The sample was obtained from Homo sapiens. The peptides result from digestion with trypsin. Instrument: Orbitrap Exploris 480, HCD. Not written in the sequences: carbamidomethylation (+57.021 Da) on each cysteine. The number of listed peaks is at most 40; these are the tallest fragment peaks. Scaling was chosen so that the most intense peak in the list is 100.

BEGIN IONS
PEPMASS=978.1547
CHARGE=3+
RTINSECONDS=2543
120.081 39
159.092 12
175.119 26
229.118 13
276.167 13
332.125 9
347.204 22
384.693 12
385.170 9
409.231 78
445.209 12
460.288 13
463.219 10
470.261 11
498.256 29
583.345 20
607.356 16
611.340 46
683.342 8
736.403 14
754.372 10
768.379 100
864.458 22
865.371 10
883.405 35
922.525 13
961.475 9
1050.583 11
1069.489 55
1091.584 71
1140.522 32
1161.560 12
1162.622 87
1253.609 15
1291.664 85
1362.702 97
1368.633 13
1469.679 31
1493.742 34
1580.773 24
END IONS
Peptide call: LPDTALPTLQN[Deamidated]GAAVTDLAWDPFDPHR
Estimated probability: 0.90
Modifications: deamidation on N11 | Elemental formula: C132H198N34O42 | Share of listed intensity explained: 52% | Backbone bonds with an ion: 13 of 26 | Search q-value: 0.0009 | Protein match: Coronin-7 (CORO7, P57737) | Location: 533-559 | Order taken from the database: L1-A5, P7-L9, N11-V15, P22-D24, P25-H26
Explained peaks:
768.379 y_6
409.231 y_3
1069.489 y_8
611.340 b_6
120.081 F immonium
883.405 y_7
1140.522 y_9
1469.679 y_12
498.256 b_5
175.119 y_1
583.345 a_6
1253.609 y_10
229.118 internal-DL
922.525 b_9
1368.633 y_11
1161.560 y_21^2+
384.693 y_6^2+
159.092 W immonium
1050.583 b_10
470.261 a_5
385.170 internal-PDTA